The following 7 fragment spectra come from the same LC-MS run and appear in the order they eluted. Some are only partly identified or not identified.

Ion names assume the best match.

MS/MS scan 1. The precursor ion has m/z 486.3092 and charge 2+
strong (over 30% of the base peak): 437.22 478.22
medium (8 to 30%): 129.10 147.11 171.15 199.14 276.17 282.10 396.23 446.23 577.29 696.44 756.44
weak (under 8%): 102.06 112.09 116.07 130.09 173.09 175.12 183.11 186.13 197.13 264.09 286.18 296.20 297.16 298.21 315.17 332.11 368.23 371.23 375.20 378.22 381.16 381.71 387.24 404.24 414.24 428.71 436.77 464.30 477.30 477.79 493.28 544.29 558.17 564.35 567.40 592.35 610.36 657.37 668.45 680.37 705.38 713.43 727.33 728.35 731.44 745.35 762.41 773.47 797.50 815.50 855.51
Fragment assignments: {"imm(E)": 102.06, "imm(R-NH3)": 112.09, "a2": 171.15, "y1": 175.12, "b2": 199.14, "y2": 276.17, "b3": 298.21, "y6++": 387.24, "y7++": 436.77, "precursor-H2O++": 477.30, "precursor-NH3++": 477.79, "y4-NH3": 544.29, "b5": 567.40, "y5-NH3": 657.37, "a6": 668.45, "b6": 696.44, "y6-NH3": 756.44, "y6": 773.47, "b7": 797.50, "y7-NH3": 855.51}
What it could be:
- VVVIRETR, confident
Modified residues: none
Elemental formula: C42H78N14O12
Monoisotopic mass: 970.5924 Da
Protein match: Ribonuclease Y (rny, A0A8S0WH74)
Taxon: Acididesulfobacillus acetoxydans

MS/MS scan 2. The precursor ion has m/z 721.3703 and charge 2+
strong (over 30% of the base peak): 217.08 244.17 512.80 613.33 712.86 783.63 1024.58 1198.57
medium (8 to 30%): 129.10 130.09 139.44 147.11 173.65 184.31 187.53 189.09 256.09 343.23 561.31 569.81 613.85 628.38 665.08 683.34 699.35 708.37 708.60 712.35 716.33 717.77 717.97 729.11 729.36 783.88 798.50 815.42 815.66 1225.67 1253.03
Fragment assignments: {"y1-H2O": 129.10, "y1-NH3": 130.09, "y1": 147.11, "y2": 244.17, "precursor-H2O++": 712.35, "b11": 1198.57}
What it could be:
- EAVGEPDKKDEPK, tentative

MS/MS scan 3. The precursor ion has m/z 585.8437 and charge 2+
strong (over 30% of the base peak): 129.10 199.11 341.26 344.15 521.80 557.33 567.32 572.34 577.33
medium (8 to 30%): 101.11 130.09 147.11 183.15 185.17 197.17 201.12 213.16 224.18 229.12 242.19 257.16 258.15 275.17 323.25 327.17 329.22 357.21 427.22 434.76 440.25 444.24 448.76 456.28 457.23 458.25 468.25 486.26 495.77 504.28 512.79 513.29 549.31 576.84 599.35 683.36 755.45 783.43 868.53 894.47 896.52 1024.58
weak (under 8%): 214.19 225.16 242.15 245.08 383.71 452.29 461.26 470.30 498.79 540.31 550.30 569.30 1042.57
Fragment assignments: {"imm(K)": 101.11, "y1-H2O": 129.10, "y1-NH3": 130.09, "y1": 147.11, "y2-H2O": 257.16, "y2-NH3": 258.15, "y2": 275.17, "b6-NH3++": 383.71, "b7-NH3++": 440.25, "b3": 444.24, "b7++": 448.76, "y8-H2O++": 498.79, "b8-NH3++": 504.28, "b8++": 512.79, "internal TWKP": 513.29, "b4": 572.34, "precursor-H2O++": 576.84, "precursor-NH3++": 577.33, "y5": 599.35, "b6": 783.43, "a7": 868.53, "b7": 896.52, "b8": 1024.58}
What it could be:
- RTWKPNLQK, confident
Modified residues: none
Elemental formula: C53H87N17O13
Monoisotopic mass: 1169.6669 Da
Protein match: Large ribosomal subunit protein bL28 (rpmB, A0A8S0Y022)
Taxon: Acididesulfobacillus acetoxydans

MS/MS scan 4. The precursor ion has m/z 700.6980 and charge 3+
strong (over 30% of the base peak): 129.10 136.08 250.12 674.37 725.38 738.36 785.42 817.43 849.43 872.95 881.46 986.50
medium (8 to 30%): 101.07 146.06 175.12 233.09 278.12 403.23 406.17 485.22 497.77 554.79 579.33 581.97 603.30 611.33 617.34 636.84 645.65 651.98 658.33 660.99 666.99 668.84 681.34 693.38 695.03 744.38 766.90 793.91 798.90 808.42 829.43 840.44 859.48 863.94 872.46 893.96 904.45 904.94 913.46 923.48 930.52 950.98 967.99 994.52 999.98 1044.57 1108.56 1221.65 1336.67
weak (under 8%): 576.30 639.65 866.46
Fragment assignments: {"y1": 175.12, "y3": 403.23, "b13++": 658.33, "precursor-NH3+++": 695.03, "y14++": 744.38, "y7": 785.42, "y15++": 793.91, "y16++": 829.43, "b17-H2O++": 840.44, "b17++": 849.43, "y17++": 893.96, "y18++": 950.98, "y19++": 986.50}
What it could be:
- KANEAVSGLSSRDPLGDIDR, fairly confident
Modified residues: none
Elemental formula: C86H146N28O33
Monoisotopic mass: 2099.0607 Da
Protein match: PspA/IM30 family (DEACI_2451, A0A8S0WGD1)
Taxon: Acididesulfobacillus acetoxydans
Further peaks fit a co-eluting peptide: NYQTM(+15.99)LDLNAGKGPVYM(+15.99)R (3+), giving b2 278.12, b3 406.17, y3 485.22, y5 681.34, y6 738.36, y7 866.46, y8 923.48, y9 994.52, y10 1108.56, y11 1221.65, y12 1336.67

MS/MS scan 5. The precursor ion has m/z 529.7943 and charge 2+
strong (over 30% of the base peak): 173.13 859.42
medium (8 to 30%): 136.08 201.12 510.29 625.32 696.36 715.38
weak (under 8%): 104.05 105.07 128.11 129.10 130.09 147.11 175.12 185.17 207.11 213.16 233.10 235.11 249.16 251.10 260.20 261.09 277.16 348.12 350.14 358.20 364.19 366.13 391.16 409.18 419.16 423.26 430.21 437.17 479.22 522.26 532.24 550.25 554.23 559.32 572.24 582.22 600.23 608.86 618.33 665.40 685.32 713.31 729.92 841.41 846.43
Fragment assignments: {"imm(M)": 104.05, "y1-H2O": 129.10, "y1-NH3": 130.09, "y1": 147.11, "a2": 185.17, "y2-NH3": 201.12, "b2": 213.16, "y7++": 358.20, "y6": 618.33, "y7": 715.38, "y8": 846.43}
What it could be:
- LVMPPMATAK, fairly confident
Modified residues: none
Elemental formula: C47H83N11O12S2
Monoisotopic mass: 1057.5664 Da
Protein match: NADH oxidase (DEACI_1308, A0A8S0W3M4)
Taxon: Acididesulfobacillus acetoxydans
Further peaks fit a co-eluting peptide: SIYADSYLK (2+), giving y2 260.20, b3 364.19, y3 423.26, y4 510.29, b5 550.25, y5 625.32, y6 696.36, y7 859.42

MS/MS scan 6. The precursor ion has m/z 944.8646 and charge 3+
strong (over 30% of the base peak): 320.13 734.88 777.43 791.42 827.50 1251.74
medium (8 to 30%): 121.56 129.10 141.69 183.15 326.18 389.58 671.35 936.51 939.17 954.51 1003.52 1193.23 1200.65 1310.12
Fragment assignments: {"y1-H2O": 129.10, "b3": 320.13, "b14++": 734.88, "b15++": 791.42, "y8": 827.50, "precursor-NH3+++": 939.17, "y12": 1251.74}
What it could be:
- SMTITEKILADHAGLPEVVPGQLITAK, tentative

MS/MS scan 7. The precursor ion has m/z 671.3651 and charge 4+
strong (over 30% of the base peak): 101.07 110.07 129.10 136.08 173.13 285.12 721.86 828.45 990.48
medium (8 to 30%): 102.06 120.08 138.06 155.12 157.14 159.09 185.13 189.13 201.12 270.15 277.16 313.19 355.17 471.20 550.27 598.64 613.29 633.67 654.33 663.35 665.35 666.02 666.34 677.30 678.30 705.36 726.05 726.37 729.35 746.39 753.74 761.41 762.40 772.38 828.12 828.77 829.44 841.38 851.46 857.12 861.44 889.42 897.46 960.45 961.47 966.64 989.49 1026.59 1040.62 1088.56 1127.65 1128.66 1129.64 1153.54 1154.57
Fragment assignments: {"imm(Q)": 101.07, "imm(E)": 102.06, "imm(H)": 110.07, "imm(Y)": 136.08, "imm(W)": 159.09, "a2": 173.13, "b2": 201.12, "b3-H2O": 270.15, "y2": 285.12, "internal PEQ": 355.17, "y3": 471.20, "y12++": 721.86, "y20+++": 761.41, "y13++": 772.38, "y22+++": 828.12, "y22+++ iso1": 828.45, "y23+++": 857.12, "y7": 889.42, "y8": 960.45, "b10": 1026.59, "y9": 1088.56}
What it could be:
- LSSLGLRIDALTPEQKAYLAAWHE, fairly confident
Modified residues: none
Elemental formula: C122H192N32O36
Monoisotopic mass: 2681.4177 Da
Protein match: Adenosylhomocysteinase (ahcY, A0A8S0W2Z2)
Taxon: Acididesulfobacillus acetoxydans

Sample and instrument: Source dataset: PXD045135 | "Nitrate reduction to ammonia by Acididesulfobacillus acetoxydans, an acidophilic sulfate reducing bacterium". This one is from Acididesulfobacillus acetoxydans. Protein digestion was performed with trypsin. Fragmentation: HCD; instrument: Orbitrap Exploris 480.